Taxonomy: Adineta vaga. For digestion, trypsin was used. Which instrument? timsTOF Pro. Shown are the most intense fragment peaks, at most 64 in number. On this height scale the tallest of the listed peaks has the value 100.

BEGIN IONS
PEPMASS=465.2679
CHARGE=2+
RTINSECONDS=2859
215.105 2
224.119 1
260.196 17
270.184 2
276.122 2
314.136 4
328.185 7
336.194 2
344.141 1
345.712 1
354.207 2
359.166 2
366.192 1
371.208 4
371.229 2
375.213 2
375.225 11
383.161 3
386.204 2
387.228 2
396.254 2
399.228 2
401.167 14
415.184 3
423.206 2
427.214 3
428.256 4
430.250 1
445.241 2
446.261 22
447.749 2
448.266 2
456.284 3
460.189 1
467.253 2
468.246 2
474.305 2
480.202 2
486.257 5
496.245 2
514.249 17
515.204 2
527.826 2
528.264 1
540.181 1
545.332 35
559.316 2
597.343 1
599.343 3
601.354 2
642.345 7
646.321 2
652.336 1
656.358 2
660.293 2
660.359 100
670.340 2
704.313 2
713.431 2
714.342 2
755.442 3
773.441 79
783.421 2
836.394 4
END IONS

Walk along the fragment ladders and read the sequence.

Precursor m/z = 465.2679, charge = 2+, neutral mass = 928.521 Da.

y ladder as read from the C-terminus, with water plus a proton (19.018) as the base:
y2 260.196: +241.178 = a gap consistent with K + L/I
y3 375.225: +115.029 = D
y4 446.261: +71.036 = A
y5 545.332: +99.071 = V
y6 660.359: +115.027 = D
y7 773.441: +113.082 = L/I
The last y ion falls 156.09 short of MH+, which corresponds to a gap consistent with R, or G + V

b-ion series, N-terminus onward, starting at 1.007 (a proton):
b? 270.184: +269.177 = a gap consistent with L/I + R
b? 670.340: +400.156 = a gap (residues unknown)
b? 783.421: +113.081 = L/I
Subtract the last b ion from the whole peptide (MH+, less water): 128.10 = K

Putting the steps together: <156.09>LDVADLK. This is not a full sequence. Any L could be I.

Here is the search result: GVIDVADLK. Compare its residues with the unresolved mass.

The gap of 156.09 is GV, calculated 156.090.
Whole peptide: calculated 928.523 Da, measured 928.521.

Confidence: confident, 99%
Ion assignments:
| m/z | ion |
|---|---|
| 215.105 | int DV |
| 260.196 | y2+ |
| 270.184 | b3+ |
| 328.185 | int VID |
| 375.225 | y3+ |
| 387.228 | y7++ |
| 399.228 | int IDVA |
| 401.167 | int DVAD |
| 428.256 | y4-H2O+ |
| 446.261 | y4+ |
| 545.332 | y5+ |
| 642.345 | y6-H2O+ |
| 652.336 | b7-H2O+ |
| 660.359 | y6+ |
| 670.340 | b7+ |
| 755.442 | y7-H2O+ |
| 773.441 | y7+ |
| 783.421 | b8+ |